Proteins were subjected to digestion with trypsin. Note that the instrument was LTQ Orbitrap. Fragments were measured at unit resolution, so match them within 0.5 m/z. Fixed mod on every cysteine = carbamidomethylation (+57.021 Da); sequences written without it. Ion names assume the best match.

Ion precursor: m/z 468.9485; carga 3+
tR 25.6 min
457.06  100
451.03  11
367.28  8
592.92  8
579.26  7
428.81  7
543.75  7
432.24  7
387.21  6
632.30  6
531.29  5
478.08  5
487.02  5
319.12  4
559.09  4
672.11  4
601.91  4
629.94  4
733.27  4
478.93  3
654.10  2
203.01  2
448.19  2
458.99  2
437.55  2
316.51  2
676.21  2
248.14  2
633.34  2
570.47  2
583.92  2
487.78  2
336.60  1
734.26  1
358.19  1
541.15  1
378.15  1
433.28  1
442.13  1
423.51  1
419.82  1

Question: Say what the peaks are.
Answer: 203.01 b2 | 319.12 y3 | 367.28 y7²⁺ | 387.21 b8²⁺ | 432.24 y4 | 433.28 y4 13C | 451.03 y9-NH3²⁺ | 531.29 y5 | 543.75 b11²⁺ | 559.09 b6 | 579.26 b12²⁺ | 601.91 y12²⁺ | 629.94 b13²⁺ | 632.30 y6 | 633.34 y6 13C | 733.27 y7 | 734.26 y7 13C

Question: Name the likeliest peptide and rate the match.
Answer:
1. TTLTAAITTVLATK, 99%